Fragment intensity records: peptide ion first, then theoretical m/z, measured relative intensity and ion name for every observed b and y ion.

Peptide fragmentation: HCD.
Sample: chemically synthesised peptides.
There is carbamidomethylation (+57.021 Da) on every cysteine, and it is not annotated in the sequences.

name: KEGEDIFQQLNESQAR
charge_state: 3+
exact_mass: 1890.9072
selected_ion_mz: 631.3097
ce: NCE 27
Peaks
175.119  6 = y1
246.156  6 = y2
258.145  2 = b2
295.648  1 = y5²⁺
315.166  1 = b3
336.664  1 = b6²⁺
352.670  3 = y6²⁺
374.215  6 = y3
409.212  4 = y7²⁺
410.198  6 = b7²⁺
444.209  3 = b4
461.247  32 = y4
473.241  2 = y8²⁺
474.227  12 = b8²⁺
537.270  2 = y9²⁺
538.256  17 = b9²⁺
559.236  9 = b5
590.289  28 = y5
594.798  5 = b10²⁺
610.805  2 = y10²⁺
651.820  1 = b11²⁺
672.320  65 = b6
704.332  100 = y6
716.341  4 = b12²⁺
724.860  1 = y12²⁺
759.857  1 = b13²⁺
817.416  41 = y7
819.388  37 = b7
823.886  1 = b14²⁺
882.413  1 = y15²⁺
945.475  23 = y8
947.447  18 = b8
1073.533  4 = y9
1075.505  24 = b9
1188.589  4 = b10
1302.632  1 = b11
END

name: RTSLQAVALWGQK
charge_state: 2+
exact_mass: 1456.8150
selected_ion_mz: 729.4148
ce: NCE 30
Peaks
147.113  71 = y1
332.193  74 = y3
378.722  17 = b7²⁺
518.272  51 = y4
631.356  34 = y5
702.393  47 = y6
756.436  43 = b7
827.473  58 = b8
940.557  100 = b9
1126.637  68 = b10
1183.658  47 = b11
END

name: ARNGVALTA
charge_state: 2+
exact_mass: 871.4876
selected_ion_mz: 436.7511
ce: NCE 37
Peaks
191.103  45 = y2
228.146  5 = b2
285.161  2 = b6²⁺
342.188  3 = b3
392.227  1 = b8²⁺
399.210  7 = b4
498.278  26 = b5
569.315  100 = b6
645.357  1 = y7
682.399  34 = b7
END

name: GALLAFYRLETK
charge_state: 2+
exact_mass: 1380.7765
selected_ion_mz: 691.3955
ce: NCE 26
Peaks
129.066  1 = b2
147.113  13 = y1
242.150  81 = b3
248.160  66 = y2
355.234  25 = b4
377.203  5 = y3
426.271  21 = b5
446.756  2 = b8²⁺
478.764  3 = y7²⁺
490.287  8 = y4
514.282  16 = y8²⁺
567.819  1 = b10²⁺
570.824  42 = y9²⁺
573.340  7 = b6
618.343  2 = b11²⁺
627.366  39 = y10²⁺
646.388  12 = y5
662.885  6 = y11²⁺
736.403  2 = b7
809.452  31 = y6
892.504  8 = b8
956.520  70 = y7
1005.588  6 = b9
1027.557  100 = y8
1134.631  59 = b10
1140.641  29 = y9
1235.678  16 = b11
1253.725  5 = y10
END

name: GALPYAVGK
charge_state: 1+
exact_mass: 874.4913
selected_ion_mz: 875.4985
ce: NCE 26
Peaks
204.134  3 = y2
242.150  4 = b3
303.203  15 = y3
339.203  3 = b4
374.240  17 = y4
502.266  4 = b5
573.303  32 = b6
634.356  100 = y6
672.372  49 = b7
729.393  8 = b8
747.440  13 = y7
END

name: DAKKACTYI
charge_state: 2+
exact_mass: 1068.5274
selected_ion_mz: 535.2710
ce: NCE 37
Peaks
132.102  100 = y1
187.071  39 = b2
295.165  86 = y2
315.166  15 = b3
388.192  10 = b7²⁺
443.261  15 = b4
514.298  57 = b5
674.329  30 = b6
755.376  24 = y6
775.377  48 = b7
883.471  22 = y7
END

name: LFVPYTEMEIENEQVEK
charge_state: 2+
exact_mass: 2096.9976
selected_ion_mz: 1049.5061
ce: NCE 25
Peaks
261.160  25 = b2
276.155  1 = y2
360.228  6 = b3
746.368  2 = y6
821.369  1 = y13²⁺
850.435  1 = b7
869.896  100 = y14²⁺
875.411  5 = y7
919.430  18 = y15²⁺
988.495  4 = y8
1117.537  5 = y9
1248.578  7 = y10
1377.620  5 = y11
1478.668  2 = y12
1738.784  6 = y14
END

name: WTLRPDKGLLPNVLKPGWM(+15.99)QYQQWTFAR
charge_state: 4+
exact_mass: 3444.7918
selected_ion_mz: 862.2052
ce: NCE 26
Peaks
175.119  11 = y1
246.156  7 = y2
288.134  15 = b2
393.224  12 = y3
394.233  2 = b10³⁺
449.251  2 = b7²⁺
477.761  6 = b8²⁺
494.272  20 = y4
534.303  20 = b9²⁺
535.315  6 = b14³⁺
557.319  15 = b4
590.846  100 = b10²⁺
639.372  10 = b11²⁺
680.352  26 = y5
696.393  3 = b12²⁺
740.410  5 = b19³⁺
745.928  11 = b13²⁺
756.046  31 = y18³⁺
769.399  14 = b6
802.470  9 = b14²⁺
808.410  28 = y6
831.435  4 = y20³⁺
837.451  4 = b21³⁺
866.517  9 = b15²⁺
897.494  7 = b7
921.941  7 = y14²⁺
936.469  24 = y7
954.516  7 = b8
978.483  11 = y15²⁺
1028.017  9 = y16²⁺
1053.562  5 = y26³⁺
1067.600  11 = b9
1085.039  6 = y17²⁺
1099.532  13 = y8
1133.565  63 = y18²⁺
1180.684  42 = b10
1227.591  5 = y9
1714.779  6 = y13
END

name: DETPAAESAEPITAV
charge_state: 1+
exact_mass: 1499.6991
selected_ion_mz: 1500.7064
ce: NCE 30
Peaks
290.171  17 = y3
346.124  14 = b3
500.308  100 = y5
514.214  15 = b5
585.251  31 = b6
629.350  23 = y6
714.294  36 = b7
801.326  15 = b8
872.363  35 = b9
1001.406  35 = b10
END